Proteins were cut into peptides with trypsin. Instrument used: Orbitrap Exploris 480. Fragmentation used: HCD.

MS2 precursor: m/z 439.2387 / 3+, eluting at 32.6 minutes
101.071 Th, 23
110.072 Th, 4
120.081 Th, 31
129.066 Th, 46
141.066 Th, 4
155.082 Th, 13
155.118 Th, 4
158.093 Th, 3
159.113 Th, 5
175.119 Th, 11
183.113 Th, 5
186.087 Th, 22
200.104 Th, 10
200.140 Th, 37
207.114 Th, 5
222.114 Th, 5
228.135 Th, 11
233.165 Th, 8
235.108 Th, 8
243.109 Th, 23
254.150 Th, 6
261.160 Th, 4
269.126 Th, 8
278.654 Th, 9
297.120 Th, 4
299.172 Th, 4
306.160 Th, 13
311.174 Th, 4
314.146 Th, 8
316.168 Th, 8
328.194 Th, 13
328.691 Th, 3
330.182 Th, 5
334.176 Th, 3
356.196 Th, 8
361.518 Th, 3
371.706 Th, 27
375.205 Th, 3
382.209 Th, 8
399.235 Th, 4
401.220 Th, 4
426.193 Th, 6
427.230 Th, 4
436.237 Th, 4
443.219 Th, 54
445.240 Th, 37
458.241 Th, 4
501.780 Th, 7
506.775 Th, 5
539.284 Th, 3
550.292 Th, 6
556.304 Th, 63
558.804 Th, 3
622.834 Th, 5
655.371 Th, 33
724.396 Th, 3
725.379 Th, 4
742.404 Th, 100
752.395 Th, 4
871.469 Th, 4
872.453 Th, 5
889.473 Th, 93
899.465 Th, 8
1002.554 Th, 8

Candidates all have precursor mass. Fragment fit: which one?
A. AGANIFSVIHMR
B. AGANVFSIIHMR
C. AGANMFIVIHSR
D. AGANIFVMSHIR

The answer is A. How many b and y ions match? 19 for A, 13 for B, 8 for C and 13 for D.

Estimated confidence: 0.99
Peak annotations: 742.404 [y6]; 889.473 [y7]; 556.304 [y4]; 443.219 [y3]; 129.066 [b2]; 200.140 [int NI-CO]; 445.240 [y7^2]; 655.371 [y5]; 120.081 [imm. F]; 371.706 [y6^2]; 101.071 [a2]; 243.109 [int GAN]; 186.087 [int AN]; 306.160 [y2]; 228.135 [int NI]; 175.119 [y1]; 200.104 [b3]; 278.654 [y4^2]; 314.146 [b4]; 1002.554 [y8]; 233.165 [int IF-CO]; 235.108 [int FS]; 316.168 [int FSV-H2O]; 356.196 [int GANI]; 501.780 [y8^2]; 550.292 [y9-NH3^2]; 426.193 [y3-NH3]; 222.114 [y3^2]; 872.453 [y7-NH3]; 622.834 [y11^2]; 207.114 [int FS-CO]; 436.237 [y7-H2O^2]; 261.160 [int IF]; 299.172 [int ANI]; 427.230 [b5]; 399.235 [a5]; 110.072 [imm. H]; 871.469 [y7-H2O]; 725.379 [y6-NH3]; 297.120 [b4-NH3]; 375.205 [int NIF]; 724.396 [y6-H2O]; 334.176 [int FSV]; 158.093 [y1-NH3]; 558.804 [y9^2]